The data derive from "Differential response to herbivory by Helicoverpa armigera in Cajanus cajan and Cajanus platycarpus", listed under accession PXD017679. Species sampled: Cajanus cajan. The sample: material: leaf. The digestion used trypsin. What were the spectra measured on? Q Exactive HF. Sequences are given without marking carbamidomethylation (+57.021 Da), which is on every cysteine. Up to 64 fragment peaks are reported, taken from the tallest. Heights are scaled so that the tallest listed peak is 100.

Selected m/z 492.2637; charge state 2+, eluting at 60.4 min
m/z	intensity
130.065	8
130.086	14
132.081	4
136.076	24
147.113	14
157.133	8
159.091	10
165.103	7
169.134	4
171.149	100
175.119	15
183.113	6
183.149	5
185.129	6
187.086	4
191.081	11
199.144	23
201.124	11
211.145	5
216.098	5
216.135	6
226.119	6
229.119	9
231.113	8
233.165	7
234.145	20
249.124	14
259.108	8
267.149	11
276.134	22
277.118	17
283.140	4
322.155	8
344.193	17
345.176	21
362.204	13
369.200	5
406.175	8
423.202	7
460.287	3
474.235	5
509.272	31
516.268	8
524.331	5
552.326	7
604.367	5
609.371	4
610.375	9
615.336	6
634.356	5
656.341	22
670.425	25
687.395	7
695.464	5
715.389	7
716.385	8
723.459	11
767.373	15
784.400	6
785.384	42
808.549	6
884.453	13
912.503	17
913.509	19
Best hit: VVEFFQSK - 99%
Modifications: none
Elemental formula: C47H70N10O13
Monoisotopic mass: 982.5124 Da
Precursor mass error: +0.5 ppm
Share of listed intensity explained: 57%
Bond coverage: 7 of 7
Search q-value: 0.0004
Protein match: Chalcone-flavonone isomerase family protein (KK1_024325, A0A151SGB9)
Location: 126-133
Taxon: Cajanus cajan
Measured neutral mass: 982.513 Da
Residues whose order the peaks leave open: none
Matched peaks: [(171.149, "a2"), (785.384, "y6"), (509.272, "y4"), (199.144, "b2"), (656.341, "y5"), (276.134, "int(FQ)"), (345.176, "y3-NH3"), (234.145, "y2"), (277.118, "int(EF)"), (344.193, "y3-H2O"), (767.373, "y6-H2O"), (147.113, "y1"), (249.124, "int(EF-CO)"), (130.086, "y1-NH3"), (362.204, "y3"), (884.453, "y7"), (201.124, "int(VE-CO)"), (229.119, "int(VE)"), (259.108, "int(EF-H2O)"), (423.202, "int(FFQ)"), (216.135, "y2-H2O"), (216.098, "int(QS)")]